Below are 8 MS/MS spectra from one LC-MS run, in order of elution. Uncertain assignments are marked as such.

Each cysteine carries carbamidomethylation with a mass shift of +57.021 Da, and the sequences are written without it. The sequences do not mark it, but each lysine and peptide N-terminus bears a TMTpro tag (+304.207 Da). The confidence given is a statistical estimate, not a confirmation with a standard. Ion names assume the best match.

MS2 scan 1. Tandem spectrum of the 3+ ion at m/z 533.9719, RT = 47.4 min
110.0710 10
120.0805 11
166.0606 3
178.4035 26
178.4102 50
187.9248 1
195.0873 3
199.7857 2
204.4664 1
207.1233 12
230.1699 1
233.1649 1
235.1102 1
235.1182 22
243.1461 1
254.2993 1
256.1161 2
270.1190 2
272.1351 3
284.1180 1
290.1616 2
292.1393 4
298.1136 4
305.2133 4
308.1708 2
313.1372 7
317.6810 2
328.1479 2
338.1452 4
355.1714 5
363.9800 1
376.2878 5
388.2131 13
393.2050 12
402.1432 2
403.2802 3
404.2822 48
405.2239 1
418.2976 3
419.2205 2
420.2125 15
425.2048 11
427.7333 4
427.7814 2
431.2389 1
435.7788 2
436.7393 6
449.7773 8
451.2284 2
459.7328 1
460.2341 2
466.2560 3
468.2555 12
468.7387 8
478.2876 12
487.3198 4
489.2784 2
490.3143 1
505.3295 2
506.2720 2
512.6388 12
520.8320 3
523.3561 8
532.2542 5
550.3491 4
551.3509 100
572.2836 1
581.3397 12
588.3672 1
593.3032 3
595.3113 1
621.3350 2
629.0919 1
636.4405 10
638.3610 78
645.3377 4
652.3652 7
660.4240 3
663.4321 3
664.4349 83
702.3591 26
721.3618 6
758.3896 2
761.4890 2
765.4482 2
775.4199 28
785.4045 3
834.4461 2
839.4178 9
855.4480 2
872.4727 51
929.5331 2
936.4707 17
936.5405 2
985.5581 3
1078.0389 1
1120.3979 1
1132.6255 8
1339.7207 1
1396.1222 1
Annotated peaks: 272.1351 y2 | 532.2542 y4 | 645.3377 y5 | 702.3591 y6 | 839.4178 y7 | 420.2125 y7++ | 936.4707 y8 | 468.7387 y8++ | 404.2822 b1 | 551.3509 b2 | 664.4349 b3 | 761.4890 b4 | 449.7773 b5++ | 478.2876 b6++ | 355.1714 y3-CH4SO | 402.1432 y3-NH3 | 468.2555 y4-CH4SO | 581.3397 y5-CH4SO | 638.3610 y6-CH4SO | 775.4199 y7-CH4SO | 388.2131 y7-CH4SO++ | 872.4727 y8-CH4SO | 436.7393 y8-CH4SO++ | 459.7328 y8-H2O++ | 985.5581 y9-CH4SO | 1132.6255 y10-CH4SO | 376.2878 a1 | 523.3561 a2 | 636.4405 a3 | 512.6388 parent-CH4SO+++ | 195.0873 internal-HG | 207.1233 internal-PH-CO | 235.1182 internal-PH | 292.1393 internal-PHG | 308.1708 internal-HGL | 405.2239 internal-IPHG | 110.0710 Imm-H | 120.0805 Imm-F | 305.2133 whole tag
Proposed sequence: VFIPHGLIM[Oxidation]D[Dehydrated]R (prob. 0.85)
Modifications: oxidation on M9 and dehydration on D10
Chemical formula: C68[13C]7H119N17[15N]2O17S
Mass error: +0.7 ppm
From protein: Hypoxanthine-guanine phosphoribosyltransferase (HPRT1, P00492)

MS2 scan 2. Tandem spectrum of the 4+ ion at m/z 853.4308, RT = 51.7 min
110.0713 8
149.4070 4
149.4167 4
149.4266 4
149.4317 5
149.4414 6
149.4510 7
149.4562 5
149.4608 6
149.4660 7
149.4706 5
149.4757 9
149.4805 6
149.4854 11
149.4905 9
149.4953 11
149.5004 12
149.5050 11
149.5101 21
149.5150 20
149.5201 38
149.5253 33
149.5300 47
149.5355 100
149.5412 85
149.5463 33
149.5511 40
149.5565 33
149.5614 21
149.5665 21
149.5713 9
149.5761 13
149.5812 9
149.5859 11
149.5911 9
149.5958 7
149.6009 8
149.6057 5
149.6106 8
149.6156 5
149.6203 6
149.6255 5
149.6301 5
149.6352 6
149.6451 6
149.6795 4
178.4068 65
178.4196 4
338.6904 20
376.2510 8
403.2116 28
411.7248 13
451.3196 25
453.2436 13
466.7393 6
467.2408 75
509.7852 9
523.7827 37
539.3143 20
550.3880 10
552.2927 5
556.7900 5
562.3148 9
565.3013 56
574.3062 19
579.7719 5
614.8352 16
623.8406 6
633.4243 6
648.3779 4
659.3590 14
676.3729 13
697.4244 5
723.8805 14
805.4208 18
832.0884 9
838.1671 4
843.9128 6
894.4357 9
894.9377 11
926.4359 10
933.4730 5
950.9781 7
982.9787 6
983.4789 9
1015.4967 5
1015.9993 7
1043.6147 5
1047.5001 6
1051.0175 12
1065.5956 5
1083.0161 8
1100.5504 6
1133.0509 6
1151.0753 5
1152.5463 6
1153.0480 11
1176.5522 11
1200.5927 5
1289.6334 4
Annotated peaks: 451.3196 y1 | 550.3880 y2 | 697.4244 y3 | 926.4359 y13++ | 982.9787 y14++ | 1047.5001 y15++ | 1083.0161 y16++ | 376.2510 b1 | 539.3143 b2 | 676.3729 b3 | 338.6904 b3++ | 805.4208 b4 | 403.2116 b4++ | 933.4730 b5 | 467.2408 b5++ | 523.7827 b6++ | 574.3062 b7++ | 623.8406 b8++ | 659.3590 b9++ | 723.8805 b10++ | 1152.5463 b17++ | 633.4243 y3-CH4SO | 1043.6147 y7-CH4SO | 894.4357 y13-CH4SO++ | 950.9781 y14-CH4SO++ | 1015.4967 y15-CH4SO++ | 1051.0175 y16-CH4SO++ | 565.3013 b7-H2O++ | 614.8352 b8-H2O++ | 648.3779 a3 | 110.0713 Imm-H | 894.9377 y13-CH4SO++ isotope | 983.4789 y14++ isotope | 1015.9993 y15-CH4SO++ isotope | 1153.0480 b17++ isotope
Proposed sequence: AYHEQLTVAEITNACFEPANQM[Oxidation]VK with a sodium ion in place of a proton (+21.982 Da) (unlocalised) (prob. 0.90)
From protein: Tubulin alpha-1C chain (TUBA1C, Q9BQE3)

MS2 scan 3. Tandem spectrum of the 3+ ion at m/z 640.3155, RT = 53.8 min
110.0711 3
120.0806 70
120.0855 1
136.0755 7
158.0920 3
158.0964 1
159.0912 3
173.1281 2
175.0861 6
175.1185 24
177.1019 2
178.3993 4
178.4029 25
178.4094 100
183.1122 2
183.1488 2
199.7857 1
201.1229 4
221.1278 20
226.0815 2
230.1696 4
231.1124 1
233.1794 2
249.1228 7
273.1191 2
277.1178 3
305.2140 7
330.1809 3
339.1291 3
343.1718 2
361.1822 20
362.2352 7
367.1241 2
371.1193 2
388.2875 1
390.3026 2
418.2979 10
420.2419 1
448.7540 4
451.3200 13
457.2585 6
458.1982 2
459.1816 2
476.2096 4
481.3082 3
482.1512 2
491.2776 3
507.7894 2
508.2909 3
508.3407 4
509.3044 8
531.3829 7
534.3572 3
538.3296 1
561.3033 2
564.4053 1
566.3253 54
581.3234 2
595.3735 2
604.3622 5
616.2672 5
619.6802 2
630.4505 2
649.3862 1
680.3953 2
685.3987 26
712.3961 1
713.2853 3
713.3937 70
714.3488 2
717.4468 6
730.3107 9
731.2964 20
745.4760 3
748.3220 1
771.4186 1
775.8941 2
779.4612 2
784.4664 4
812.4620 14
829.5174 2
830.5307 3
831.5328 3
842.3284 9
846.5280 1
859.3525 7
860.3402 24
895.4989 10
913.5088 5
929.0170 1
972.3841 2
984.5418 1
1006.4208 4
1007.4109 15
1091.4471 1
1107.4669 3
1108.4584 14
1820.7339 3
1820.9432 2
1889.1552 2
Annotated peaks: nothing assigned
Proposed sequence: none found

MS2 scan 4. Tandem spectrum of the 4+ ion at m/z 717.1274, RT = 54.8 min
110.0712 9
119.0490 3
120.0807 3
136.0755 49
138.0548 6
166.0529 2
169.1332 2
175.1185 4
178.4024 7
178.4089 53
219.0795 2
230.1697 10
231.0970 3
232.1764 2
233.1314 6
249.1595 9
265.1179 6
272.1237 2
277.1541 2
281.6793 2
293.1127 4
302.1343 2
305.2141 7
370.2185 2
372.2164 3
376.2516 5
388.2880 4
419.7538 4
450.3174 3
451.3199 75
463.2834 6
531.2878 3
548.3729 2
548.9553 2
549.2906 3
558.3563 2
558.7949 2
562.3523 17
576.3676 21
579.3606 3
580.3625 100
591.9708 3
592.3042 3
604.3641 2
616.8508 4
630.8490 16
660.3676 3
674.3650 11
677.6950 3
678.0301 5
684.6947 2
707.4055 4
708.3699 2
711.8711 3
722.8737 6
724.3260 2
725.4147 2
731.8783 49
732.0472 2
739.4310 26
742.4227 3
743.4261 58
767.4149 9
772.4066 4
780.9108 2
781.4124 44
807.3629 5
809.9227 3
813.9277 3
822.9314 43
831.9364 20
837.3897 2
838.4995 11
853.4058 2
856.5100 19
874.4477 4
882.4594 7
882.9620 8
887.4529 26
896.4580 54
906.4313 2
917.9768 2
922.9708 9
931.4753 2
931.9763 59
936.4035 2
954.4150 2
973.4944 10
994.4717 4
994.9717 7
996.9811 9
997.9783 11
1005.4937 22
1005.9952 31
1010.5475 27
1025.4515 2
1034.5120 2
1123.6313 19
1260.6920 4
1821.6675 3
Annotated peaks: 451.3199 y1 | 580.3625 y2 | 743.4261 y3 | 372.2164 y3++ | 856.5100 y4 | 376.2516 b1 | 463.2834 b2 | 576.3676 b3 | 739.4310 b4 | 838.4995 b5 | 1010.5475 b7 | 1123.6313 b8 | 1260.6920 b9 | 630.8490 b9++ | 674.3650 b10++ | 731.8783 b11++ | 781.4124 b12++ | 831.9364 b13++ | 896.4580 b14++ | 931.9763 b15++ | 1005.4937 b16++ | 562.3523 y2-H2O | 281.6793 y2-H2O++ | 725.4147 y3-H2O | 419.7538 y4-H2O++ | 1005.9952 y15-NH3++ | 558.3563 b3-H2O | 722.8737 b11-H2O++ | 772.4066 b12-H2O++ | 822.9314 b13-H2O++ | 887.4529 b14-H2O++ | 922.9708 b15-H2O++ | 548.3729 a3 | 219.0795 internal-AM[Oxidation] | 231.0970 internal-TE | 249.1595 internal-LY-CO | 265.1179 internal-YE-CO | 272.1237 internal-VGD | 277.1541 internal-LY | 293.1127 internal-YE | 302.1343 internal-SDV | 110.0712 Imm-H | 136.0755 Imm-Y | 305.2141 whole tag
Proposed sequence: ASLYVGDLHSDVTEAM[Oxidation]LYEK (prob. 0.99)
Modifications: oxidation on M16
Chemical formula: C115[13C]14H203N25[15N]4O41S
Mass error: +1.5 ppm
From protein: Polyadenylate-binding protein 4 (PABPC4, Q13310)

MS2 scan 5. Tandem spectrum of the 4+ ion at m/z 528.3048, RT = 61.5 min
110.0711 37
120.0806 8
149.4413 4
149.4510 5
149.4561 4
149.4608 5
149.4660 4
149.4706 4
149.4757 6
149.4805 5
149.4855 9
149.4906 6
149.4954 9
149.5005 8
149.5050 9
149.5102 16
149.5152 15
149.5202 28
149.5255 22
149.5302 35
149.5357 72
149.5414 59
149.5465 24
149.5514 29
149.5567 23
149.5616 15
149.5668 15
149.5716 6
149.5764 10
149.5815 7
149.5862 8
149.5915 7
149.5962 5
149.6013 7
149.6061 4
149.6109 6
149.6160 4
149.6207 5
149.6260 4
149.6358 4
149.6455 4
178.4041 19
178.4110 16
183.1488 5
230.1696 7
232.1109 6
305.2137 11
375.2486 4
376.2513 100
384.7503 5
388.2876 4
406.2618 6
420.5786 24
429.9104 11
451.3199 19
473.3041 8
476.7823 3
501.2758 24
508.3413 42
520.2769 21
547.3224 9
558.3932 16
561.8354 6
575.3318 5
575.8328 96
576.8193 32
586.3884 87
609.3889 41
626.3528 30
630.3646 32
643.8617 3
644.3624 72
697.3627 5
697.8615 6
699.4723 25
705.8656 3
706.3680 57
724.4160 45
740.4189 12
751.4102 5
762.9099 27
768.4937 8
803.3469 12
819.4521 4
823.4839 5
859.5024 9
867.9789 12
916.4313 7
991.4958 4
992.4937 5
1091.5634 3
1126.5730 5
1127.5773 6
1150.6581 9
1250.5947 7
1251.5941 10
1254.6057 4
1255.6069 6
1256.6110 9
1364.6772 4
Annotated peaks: nothing assigned
Proposed sequence: not identified

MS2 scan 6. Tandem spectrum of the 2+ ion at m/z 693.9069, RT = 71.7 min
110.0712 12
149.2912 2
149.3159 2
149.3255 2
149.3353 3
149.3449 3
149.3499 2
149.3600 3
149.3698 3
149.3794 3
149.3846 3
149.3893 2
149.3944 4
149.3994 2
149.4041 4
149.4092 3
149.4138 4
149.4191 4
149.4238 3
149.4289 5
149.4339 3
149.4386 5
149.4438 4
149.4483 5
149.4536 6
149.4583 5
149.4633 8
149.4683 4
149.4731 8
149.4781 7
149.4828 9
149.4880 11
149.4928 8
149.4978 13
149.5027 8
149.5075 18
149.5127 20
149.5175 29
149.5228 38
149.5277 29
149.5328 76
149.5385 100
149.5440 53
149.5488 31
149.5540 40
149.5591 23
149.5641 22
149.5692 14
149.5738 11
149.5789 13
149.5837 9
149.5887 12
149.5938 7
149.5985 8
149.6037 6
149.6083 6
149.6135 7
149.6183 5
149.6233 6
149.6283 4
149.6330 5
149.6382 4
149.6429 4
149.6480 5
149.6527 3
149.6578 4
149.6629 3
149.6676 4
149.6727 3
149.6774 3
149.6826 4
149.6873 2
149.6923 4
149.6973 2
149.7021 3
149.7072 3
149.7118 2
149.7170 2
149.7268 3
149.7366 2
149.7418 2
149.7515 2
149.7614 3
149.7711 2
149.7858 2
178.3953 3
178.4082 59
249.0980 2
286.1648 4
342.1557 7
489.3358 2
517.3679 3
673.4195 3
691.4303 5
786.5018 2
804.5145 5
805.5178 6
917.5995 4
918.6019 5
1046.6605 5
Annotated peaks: 342.1557 y2 | 489.3358 b2 | 691.4303 b4 | 804.5145 b5 | 917.5995 b6 | 673.4195 b4-H2O | 786.5018 b5-H2O | 110.0712 Imm-H
Proposed sequence: LATTILQHW (prob. 0.35)

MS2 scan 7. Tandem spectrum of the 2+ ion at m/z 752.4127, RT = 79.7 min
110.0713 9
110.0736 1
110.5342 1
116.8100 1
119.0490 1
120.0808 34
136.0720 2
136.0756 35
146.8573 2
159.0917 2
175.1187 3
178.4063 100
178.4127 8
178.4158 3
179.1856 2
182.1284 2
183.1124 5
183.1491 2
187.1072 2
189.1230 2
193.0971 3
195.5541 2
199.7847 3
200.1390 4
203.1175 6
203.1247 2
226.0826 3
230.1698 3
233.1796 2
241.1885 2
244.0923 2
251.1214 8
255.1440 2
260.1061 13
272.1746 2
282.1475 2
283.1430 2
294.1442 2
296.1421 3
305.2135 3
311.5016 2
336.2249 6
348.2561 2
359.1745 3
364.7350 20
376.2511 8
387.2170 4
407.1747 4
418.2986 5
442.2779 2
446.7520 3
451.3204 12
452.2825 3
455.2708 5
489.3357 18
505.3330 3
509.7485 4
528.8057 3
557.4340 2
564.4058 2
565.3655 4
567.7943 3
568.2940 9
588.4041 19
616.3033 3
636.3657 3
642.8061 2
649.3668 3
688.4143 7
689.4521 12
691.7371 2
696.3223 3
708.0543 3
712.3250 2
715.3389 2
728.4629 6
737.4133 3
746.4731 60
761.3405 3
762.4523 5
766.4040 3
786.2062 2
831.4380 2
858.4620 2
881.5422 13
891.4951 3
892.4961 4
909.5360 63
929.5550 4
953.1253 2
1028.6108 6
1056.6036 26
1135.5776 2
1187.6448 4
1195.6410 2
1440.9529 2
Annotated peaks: 189.1230 y2 | 376.2511 b1 | 489.3357 b2 | 588.4041 b3 | 689.4521 b4 | 746.4731 b5 | 909.5360 b6 | 1056.6036 b7 | 1187.6448 b8 | 728.4629 b5-H2O | 348.2561 a1 | 881.5422 a6 | 1028.6108 a7 | 260.1061 internal-MQ | 359.1745 internal-MQV | 407.1747 internal-FMQ | 120.0808 Imm-F | 136.0756 Imm-Y | 305.2135 whole tag
Proposed sequence: ALVTGYFMQVA (prob. 0.99)
Modifications: only the fixed ones
Chemical formula: C64[13C]7H111N13[15N]2O18S
Mass error: -1.3 ppm
From protein: ATP-dependent RNA helicase DHX15 (DHX15, O43143)

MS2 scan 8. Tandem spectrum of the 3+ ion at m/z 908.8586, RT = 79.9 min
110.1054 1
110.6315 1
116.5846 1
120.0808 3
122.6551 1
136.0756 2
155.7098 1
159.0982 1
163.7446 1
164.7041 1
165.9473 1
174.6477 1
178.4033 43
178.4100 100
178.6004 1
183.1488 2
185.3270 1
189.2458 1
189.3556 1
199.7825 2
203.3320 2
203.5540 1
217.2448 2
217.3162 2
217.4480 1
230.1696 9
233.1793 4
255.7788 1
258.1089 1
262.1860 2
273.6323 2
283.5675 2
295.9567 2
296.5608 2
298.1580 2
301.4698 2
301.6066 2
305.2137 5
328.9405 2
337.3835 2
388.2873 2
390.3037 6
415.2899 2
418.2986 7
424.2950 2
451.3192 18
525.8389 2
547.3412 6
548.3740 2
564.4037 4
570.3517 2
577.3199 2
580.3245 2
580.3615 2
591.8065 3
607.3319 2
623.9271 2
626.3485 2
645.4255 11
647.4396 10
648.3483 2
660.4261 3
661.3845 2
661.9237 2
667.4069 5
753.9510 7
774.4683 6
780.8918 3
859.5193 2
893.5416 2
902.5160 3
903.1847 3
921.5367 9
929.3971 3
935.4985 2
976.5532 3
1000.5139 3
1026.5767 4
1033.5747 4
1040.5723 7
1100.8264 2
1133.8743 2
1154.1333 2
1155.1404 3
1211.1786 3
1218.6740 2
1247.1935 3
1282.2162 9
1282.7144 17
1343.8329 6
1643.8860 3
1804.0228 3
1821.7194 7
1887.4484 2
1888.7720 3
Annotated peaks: nothing assigned
Proposed sequence: not identified

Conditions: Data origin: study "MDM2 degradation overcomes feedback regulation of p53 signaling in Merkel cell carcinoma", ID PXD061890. Sample: Homo sapiens. Proteins were cut into peptides with trypsin. Spectra were acquired by HCD fragmentation; the instrument was Orbitrap Fusion Lumos.